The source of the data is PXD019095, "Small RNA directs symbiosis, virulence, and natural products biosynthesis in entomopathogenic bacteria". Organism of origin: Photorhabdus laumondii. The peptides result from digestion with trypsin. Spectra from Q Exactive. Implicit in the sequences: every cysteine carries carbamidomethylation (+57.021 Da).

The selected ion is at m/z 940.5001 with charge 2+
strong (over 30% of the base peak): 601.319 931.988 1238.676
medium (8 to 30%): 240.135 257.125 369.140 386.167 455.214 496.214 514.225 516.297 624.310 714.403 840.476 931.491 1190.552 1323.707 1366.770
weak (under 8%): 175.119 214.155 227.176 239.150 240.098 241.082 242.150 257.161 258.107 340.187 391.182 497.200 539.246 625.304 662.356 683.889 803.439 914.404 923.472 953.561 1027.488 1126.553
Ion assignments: {"y1+": 175.12, "b2-H2O+": 240.10, "b2-NH3+": 241.08, "QQ internal": 257.13, "QK internal": 257.16, "b2+": 258.11, "b3-NH3+": 369.14, "b3+": 386.17, "b8-H2O++": 455.21, "b4-H2O+": 496.21, "b4-NH3+": 497.20, "b4+": 514.23, "y4+": 516.30, "b5-H2O+": 624.31, "b5-H2O+ isotope": 625.30, "y13++": 683.89, "y15-NH3++": 803.44, "y8+": 840.48, "precursor-H2O++": 931.49, "precursor-NH3++": 931.99, "y9+": 953.56, "y12+": 1238.68, "y13+": 1366.77}
Candidates:
* QEQQKPGMLPAGVPLMR 0.99
Modifications: none | Molecular formula: C81H138N24O23S2 | Monoisotopic mass: 1878.9808 Da | Error: +2.6 ppm | Explained intensity: 66% | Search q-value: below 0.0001 | Taxon: Photorhabdus laumondii | Residues the ladder does not order: Q1-E2, P6-M8, P10-V13, P14-M16